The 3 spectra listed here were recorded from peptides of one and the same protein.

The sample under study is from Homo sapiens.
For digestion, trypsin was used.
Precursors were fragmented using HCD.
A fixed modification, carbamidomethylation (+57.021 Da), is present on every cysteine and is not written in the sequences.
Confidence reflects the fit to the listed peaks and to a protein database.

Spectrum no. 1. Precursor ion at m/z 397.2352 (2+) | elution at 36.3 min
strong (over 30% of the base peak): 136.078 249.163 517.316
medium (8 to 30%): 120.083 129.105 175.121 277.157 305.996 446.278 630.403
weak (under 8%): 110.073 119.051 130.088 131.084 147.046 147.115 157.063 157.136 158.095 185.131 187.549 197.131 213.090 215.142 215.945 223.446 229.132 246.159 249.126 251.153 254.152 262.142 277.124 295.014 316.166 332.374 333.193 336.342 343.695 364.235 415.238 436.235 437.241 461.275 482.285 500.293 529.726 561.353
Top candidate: YLALSAR (99%)
Labelled peaks: imm(Y) at 136.08, internal-LA-CO at 157.14, y1-NH3 at 158.10, y1 at 175.12, internal-LA at 185.13, y2-NH3 at 229.13, y2 at 246.16, a2 at 249.16, b2 at 277.16, y3-NH3 at 316.17, y3 at 333.19, y4 at 446.28, y5-NH3 at 500.29, y5 at 517.32, y6 at 630.40

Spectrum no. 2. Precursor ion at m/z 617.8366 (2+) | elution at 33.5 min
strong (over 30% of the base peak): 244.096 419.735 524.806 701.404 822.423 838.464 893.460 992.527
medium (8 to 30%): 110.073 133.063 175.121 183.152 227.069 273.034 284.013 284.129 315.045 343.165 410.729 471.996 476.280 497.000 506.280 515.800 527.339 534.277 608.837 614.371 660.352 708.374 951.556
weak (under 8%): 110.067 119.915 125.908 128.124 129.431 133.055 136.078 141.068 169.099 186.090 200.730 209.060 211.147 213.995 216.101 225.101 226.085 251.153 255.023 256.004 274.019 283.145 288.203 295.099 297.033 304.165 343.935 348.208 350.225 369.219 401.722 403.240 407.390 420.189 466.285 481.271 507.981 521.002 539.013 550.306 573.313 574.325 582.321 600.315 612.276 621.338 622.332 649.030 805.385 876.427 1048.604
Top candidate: AN[Deamidated]PLHSSPAALR (99%)
Labelled peaks: imm(H) at 110.07, internal-PA at 169.10, y1 at 175.12, internal-PL-CO at 183.15, internal-PL at 211.15, internal-HS at 225.10, internal-LH at 251.15, b3 at 284.13, y2 at 288.20, internal-SSPA at 343.17, internal-PLH at 348.21, y8-H2O++ at 410.73, y8++ at 419.74, y9++ at 476.28, a5 at 506.28, y10-H2O++ at 515.80, y10++ at 524.81, y5 at 527.34, b5 at 534.28, y11-H2O++ at 573.31, y11++ at 582.32, precursor-H2O++ at 608.84, y6 at 614.37, y7 at 701.40, b8 at 805.39, y8 at 838.46, b9 at 876.43, y9 at 951.56, y10 at 1048.60

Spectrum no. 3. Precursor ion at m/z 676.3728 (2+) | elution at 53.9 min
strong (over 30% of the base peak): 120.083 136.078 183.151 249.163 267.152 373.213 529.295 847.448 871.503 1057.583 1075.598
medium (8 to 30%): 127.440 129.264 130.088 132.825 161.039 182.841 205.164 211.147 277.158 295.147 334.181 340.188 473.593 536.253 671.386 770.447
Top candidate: LYGFTVANIPEK (99%)
Labelled peaks: imm(F) at 120.08, y1-NH3 at 130.09, imm(Y) at 136.08, internal-IP-CO at 183.15, internal-IP at 211.15, a2 at 249.16, b2 at 277.16, b3 at 334.18, y3 at 373.21, y10-H2O++ at 529.30, y6 at 671.39, y7 at 770.45, y8 at 871.50, y10-H2O at 1057.58, y10 at 1075.60

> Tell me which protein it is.
Speriolin-like protein (SPATC1L, Q9H0A9).

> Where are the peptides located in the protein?
LYGFTVANIPEK (218-229), YLALSAR (254-260), ANPLHSSPAALR (293-304).

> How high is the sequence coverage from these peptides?
In residues: 31 of 340, or 9%.